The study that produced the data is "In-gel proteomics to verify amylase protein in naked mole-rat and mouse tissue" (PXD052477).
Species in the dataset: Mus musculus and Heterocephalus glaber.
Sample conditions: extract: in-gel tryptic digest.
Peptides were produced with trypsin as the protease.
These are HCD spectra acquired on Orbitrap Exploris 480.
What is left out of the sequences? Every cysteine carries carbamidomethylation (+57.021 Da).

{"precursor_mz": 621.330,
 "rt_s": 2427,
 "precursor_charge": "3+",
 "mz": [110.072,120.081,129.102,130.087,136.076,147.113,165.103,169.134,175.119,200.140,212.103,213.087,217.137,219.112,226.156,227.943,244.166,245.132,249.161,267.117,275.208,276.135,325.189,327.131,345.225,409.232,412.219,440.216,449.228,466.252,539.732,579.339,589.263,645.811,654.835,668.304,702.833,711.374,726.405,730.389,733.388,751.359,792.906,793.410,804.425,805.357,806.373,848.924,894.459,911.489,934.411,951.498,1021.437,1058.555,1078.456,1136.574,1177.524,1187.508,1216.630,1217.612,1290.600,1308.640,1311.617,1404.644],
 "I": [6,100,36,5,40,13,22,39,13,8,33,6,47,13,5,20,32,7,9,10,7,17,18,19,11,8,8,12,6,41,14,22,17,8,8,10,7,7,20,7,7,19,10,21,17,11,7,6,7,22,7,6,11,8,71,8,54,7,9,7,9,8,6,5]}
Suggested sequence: KVVYENAFGQFIGPHR
Conf.: 99%
Other candidates: none close
PTMs: none; Bond coverage: 8 of 15; Residues whose order the peaks leave open: K1-N6, G9-Q10, P14-H15
Interpreted peaks:
ion	m/z
immonium H	110.072
immonium F	120.081
immonium Y	136.076
y1	175.119
internal-AFG	276.135
y3	409.232
y4-NH3	449.228
y4	466.252
y5	579.339
y6	726.405
b6	733.388
b7	804.425
y8-NH3	894.459
y8	911.489
b8	951.498
y9	1058.555
b10	1136.574